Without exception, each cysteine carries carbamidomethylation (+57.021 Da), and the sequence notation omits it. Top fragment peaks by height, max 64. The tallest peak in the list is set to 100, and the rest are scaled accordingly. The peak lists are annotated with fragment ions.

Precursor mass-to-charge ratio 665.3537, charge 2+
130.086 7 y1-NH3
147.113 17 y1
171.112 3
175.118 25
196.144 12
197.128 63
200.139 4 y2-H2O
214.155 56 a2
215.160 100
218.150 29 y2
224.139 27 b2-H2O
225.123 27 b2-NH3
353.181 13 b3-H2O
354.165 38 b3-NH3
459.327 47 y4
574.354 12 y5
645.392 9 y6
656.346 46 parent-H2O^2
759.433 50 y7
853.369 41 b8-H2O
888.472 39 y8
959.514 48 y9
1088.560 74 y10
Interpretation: QLEAENADLKAK
Confidence in the match: firm
Calculated mass: 1328.6936 Da; Precursor neutral mass: 1328.693 Da; Residues whose order the peaks leave open: Q1-L2, L9-K10

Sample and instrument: The sample: organism: Homo sapiens (ancient); material: dental calculus; extract: demineralized, SP3 protein extraction. The digest was prepared with trypsin. For these measurements the instrument was Q Exactive.